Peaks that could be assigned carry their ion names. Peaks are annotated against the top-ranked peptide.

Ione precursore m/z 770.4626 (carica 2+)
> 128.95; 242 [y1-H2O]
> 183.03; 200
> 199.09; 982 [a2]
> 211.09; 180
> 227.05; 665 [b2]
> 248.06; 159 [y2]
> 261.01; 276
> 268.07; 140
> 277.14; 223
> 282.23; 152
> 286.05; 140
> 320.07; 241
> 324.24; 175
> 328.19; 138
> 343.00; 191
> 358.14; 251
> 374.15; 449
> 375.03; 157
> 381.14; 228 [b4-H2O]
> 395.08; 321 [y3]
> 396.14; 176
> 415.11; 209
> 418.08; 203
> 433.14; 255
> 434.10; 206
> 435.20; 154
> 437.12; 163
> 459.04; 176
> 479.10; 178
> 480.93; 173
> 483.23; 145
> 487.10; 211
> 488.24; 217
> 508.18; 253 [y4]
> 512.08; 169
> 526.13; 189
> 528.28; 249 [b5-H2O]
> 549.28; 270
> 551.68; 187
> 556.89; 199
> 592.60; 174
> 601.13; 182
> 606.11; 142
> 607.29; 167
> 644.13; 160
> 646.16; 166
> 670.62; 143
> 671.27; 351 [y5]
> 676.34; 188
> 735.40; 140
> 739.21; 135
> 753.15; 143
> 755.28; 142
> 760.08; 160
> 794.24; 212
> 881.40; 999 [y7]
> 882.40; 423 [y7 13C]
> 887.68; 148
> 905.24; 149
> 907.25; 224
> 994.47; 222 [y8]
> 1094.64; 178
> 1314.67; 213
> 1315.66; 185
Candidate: IIATFLPIYIFTK (prob. 0.99)
Chemical formula: C79H122N14O17
Calculated mass: 1538.9112 Da
Error: -0.4 ppm
Cleavages seen: 7 of 12
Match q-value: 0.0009
Taxon: Trichodesmium erythraeum

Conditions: In terms of species, the sample is from Trichodesmium erythraeum IMS101. Recorded for this sample: strain: IMS101. The peptides result from digestion with trypsin. Instrument used: Orbitrap Fusion. Fragment tolerance: 0.5 m/z.